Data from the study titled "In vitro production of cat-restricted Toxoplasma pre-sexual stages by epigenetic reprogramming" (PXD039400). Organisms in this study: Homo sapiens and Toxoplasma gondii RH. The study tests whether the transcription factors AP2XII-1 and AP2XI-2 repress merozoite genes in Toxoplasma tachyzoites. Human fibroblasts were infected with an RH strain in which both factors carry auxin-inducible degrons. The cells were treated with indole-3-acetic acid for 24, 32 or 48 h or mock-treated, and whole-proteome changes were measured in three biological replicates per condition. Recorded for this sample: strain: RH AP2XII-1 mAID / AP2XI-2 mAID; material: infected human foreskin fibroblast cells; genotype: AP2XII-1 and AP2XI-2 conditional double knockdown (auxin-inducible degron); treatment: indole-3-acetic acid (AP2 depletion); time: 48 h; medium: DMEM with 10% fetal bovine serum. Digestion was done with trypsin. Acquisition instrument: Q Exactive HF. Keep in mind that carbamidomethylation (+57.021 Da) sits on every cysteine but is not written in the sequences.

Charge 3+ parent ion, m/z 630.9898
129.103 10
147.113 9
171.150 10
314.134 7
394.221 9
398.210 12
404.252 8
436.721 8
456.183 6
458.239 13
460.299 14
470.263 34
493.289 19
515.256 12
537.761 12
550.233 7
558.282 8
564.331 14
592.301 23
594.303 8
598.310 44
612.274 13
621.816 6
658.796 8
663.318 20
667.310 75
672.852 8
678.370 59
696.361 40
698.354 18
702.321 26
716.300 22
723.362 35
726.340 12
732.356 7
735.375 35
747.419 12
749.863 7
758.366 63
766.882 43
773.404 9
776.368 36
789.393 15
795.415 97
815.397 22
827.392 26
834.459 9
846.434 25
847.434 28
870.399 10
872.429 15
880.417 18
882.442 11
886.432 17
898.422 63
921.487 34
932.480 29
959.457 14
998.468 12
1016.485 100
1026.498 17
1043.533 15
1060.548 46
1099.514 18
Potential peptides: {"VVCSTGQVQHVTTEAFK": 0.90}
Formula: C81H131N23O27S
Explained intensity: 30%
Bonds covered: 8 of 16
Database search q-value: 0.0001
Protein match: SRS13 (BN1205_053085, A0A0F7USE9)
Taxon: Toxoplasma gondii
Measured neutral mass: 1889.948 Da
Peak annotations:
795.415,y7
758.366,y14-NH3^2
1060.548,y9
766.882,y14^2
696.361,y6
723.362,y13^2
932.480,y8
1043.533,y9-NH3
959.457,b9
458.239,y8-NH3^2
398.210,y7^2
129.103,y1-H2O
171.150,a2
147.113,y1
672.852,y12^2